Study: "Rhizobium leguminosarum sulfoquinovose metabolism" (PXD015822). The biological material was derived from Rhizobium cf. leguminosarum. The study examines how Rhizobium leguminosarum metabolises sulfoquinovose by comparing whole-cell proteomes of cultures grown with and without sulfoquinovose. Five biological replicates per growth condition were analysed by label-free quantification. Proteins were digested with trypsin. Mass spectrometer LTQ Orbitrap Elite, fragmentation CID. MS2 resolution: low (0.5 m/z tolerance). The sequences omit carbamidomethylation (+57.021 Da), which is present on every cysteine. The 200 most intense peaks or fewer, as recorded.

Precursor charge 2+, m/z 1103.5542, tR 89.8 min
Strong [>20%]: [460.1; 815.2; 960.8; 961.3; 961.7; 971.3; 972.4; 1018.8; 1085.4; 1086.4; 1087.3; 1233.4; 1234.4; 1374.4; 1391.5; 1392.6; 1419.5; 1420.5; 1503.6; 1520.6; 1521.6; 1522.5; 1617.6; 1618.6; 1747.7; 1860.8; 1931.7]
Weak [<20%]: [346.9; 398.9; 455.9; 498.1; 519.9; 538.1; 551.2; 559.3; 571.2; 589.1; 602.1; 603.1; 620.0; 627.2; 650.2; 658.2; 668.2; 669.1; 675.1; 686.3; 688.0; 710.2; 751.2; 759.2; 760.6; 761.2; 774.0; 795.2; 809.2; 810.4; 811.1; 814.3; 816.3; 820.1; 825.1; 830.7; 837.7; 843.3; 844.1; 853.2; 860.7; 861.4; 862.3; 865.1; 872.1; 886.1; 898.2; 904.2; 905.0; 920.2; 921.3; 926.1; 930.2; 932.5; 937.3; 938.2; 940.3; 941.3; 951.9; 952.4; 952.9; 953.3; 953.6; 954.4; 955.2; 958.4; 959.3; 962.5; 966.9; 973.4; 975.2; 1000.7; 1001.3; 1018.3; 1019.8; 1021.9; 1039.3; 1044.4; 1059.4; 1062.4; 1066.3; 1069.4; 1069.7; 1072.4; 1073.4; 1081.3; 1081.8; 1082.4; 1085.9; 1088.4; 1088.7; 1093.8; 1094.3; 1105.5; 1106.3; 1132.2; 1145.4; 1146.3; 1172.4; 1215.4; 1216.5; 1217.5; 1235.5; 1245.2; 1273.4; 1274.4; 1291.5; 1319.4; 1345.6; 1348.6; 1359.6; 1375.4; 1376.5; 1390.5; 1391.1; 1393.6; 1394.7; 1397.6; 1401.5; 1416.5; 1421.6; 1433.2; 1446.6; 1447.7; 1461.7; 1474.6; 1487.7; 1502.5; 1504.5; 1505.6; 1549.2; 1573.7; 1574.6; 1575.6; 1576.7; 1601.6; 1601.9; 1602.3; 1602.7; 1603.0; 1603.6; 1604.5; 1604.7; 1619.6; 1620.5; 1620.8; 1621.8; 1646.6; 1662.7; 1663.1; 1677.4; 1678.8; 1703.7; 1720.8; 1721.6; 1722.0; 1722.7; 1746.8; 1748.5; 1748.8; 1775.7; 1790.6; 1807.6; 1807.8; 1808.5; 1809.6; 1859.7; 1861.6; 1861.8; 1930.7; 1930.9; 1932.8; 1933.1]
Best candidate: GIDLSTVTWFDRPEELAEK (0.99)
PTMs: none
Calculated mass: 2205.0954 Da
Precursor mass error: -0.7 ppm
Order not shown by the fragments: G1-I2, P13-E14, E18-K19
Annotation: 460.1 y_4, 589.1 y_5, 658.2 a_7, 668.2 b_7-18, 686.3 b_7, 710.2 y_11^2, 759.2 a_8, 815.2 y_7, 816.3 y_7+i, 954.4 y_8-17, 961.3 y_16^2, 971.3 y_8, 972.4 y_8+i, 1018.3 y_17^2, 1069.4 y_9-17, 1086.4 y_9, 1087.3 y_9+i, 1215.4 y_10-18, 1216.5 y_10-17, 1217.5 b_11-18, 1233.4 y_10, 1374.4 b_12-17, 1375.4 b_12-17+i, 1391.5 b_12, 1392.6 b_12+i, 1401.5 y_11-18, 1419.5 y_11, 1420.5 y_11+i, 1502.5 y_12-18, 1520.6 y_12, 1521.6 y_12+i, 1617.6 b_14, 1618.6 b_14+i, 1619.6 y_13, 1620.5 y_13+i, 1703.7 y_14-17, 1720.8 y_14, 1746.8 b_15, 1747.7 b_15+i, 1807.8 y_15, 1859.7 b_16, 1860.8 b_16+i, 1930.7 b_17